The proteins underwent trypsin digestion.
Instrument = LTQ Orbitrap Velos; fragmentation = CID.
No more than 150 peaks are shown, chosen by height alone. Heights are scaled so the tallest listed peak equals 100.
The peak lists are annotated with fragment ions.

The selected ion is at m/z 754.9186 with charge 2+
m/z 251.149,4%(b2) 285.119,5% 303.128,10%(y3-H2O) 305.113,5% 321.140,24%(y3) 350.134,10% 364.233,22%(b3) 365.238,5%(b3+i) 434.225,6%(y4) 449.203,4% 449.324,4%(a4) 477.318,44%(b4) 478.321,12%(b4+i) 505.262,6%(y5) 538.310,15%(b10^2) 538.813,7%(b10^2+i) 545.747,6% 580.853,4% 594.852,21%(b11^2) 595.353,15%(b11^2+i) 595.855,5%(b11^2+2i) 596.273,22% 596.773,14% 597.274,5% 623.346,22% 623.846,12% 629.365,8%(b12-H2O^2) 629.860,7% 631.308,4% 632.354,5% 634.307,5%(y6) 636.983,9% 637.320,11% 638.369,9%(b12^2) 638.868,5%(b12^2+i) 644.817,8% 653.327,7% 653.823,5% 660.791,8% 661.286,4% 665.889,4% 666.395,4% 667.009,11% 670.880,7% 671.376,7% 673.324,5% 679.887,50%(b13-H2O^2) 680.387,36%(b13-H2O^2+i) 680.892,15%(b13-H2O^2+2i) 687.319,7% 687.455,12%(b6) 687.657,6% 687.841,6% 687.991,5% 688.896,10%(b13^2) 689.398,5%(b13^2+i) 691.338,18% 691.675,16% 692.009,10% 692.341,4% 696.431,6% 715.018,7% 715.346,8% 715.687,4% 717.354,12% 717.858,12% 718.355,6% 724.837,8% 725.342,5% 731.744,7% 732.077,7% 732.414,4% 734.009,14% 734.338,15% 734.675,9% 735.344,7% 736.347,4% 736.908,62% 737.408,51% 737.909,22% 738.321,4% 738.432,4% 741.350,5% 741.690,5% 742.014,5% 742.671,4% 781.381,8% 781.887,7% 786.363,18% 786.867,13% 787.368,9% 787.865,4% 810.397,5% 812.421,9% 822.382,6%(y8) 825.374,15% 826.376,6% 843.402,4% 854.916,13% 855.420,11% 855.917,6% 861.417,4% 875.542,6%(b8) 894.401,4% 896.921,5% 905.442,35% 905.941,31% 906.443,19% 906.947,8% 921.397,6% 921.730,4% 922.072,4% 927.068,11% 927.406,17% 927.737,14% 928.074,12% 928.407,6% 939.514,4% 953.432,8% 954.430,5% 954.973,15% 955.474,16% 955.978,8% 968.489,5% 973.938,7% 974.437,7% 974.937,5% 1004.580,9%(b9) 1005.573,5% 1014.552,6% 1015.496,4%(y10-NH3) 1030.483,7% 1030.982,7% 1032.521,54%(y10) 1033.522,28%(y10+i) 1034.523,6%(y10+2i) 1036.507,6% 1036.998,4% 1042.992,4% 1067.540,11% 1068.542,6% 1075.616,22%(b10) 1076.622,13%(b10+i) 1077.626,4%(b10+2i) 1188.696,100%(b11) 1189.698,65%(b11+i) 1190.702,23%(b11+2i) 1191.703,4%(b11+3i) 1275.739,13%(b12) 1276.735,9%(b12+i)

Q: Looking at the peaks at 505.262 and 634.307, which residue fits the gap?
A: The match is glutamate (E): gap 129.045, residue mass 129.043.

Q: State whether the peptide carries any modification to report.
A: No modification to report.

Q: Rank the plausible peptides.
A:
1. IHIIPLSTEAISTN [99%]

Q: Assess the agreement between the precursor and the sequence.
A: Calc. m/z 754.9196, error -1.3 ppm.

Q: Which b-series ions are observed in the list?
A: b2, b3, b4, b6, b8, b9, b10, b11, b12 and b13.

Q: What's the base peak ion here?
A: At m/z 1188.696 the ion is b11, which denotes the first 11 residues (IHIIPLSTEAI), charge 1+.

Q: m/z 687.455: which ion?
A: Assignment for m/z 687.455: b6, i.e. the first 6 residues (IHIIPL), charge 1+.